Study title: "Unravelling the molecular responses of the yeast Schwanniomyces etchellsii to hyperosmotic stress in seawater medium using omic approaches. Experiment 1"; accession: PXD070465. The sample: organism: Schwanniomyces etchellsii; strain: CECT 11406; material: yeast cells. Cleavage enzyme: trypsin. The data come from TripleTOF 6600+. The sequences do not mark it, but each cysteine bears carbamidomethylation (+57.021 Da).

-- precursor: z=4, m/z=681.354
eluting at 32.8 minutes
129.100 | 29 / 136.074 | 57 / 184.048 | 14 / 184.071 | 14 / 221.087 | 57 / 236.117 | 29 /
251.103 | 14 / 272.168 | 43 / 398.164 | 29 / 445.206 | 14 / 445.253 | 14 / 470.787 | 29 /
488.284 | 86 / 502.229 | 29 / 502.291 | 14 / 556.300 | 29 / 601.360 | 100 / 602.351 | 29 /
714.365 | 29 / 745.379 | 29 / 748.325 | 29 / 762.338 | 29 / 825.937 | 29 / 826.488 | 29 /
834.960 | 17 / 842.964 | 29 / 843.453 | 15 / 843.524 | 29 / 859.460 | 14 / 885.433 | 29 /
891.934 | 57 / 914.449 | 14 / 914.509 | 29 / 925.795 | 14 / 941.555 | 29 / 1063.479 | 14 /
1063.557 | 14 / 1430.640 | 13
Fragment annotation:
m/z 136.07: Imm-Y
m/z 488.28: y4
m/z 601.36: y5
m/z 762.34: b7
m/z 842.96: y15^2
m/z 891.93: b16^2
Best match: VGEFEEAYISSLKSNQPEILEAIR
Assignment confidence: tentative
Other candidates: none
Neutral mass: 2721.387 Da